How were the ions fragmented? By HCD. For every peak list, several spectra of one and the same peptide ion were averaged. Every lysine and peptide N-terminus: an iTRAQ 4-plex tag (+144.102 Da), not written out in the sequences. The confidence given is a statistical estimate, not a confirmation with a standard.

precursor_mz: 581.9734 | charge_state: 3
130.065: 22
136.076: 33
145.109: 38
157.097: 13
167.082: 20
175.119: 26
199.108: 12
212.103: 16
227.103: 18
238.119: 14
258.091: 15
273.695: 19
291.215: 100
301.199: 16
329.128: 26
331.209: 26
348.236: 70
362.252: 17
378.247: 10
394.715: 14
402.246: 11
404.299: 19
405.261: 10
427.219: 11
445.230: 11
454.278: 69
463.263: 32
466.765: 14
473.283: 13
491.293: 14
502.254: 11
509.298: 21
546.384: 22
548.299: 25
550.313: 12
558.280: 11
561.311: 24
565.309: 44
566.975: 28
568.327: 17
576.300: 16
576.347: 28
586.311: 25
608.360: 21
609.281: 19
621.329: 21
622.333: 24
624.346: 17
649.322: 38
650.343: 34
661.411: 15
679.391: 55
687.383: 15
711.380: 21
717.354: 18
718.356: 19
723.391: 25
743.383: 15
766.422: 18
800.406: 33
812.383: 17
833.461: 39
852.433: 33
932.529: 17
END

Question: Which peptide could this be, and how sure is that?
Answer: NWGFYVGDDVKR [99%]

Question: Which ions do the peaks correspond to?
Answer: y1 175.12, y3 546.38, y3++ 273.70, y4 661.41, y4++ 331.21, y6 833.46, y7 932.53, y7++ 466.77, y8++ 548.30, y10++ 650.34, y11++ 743.38, b2 445.23, b3 502.25, b4 649.32, b5 812.38, b2-H2O 427.22, a4 621.33, p-NH3+++ 576.30, imm Y 136.08, whole tag 145.11

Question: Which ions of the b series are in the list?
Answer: b2, b3, b4 and b5.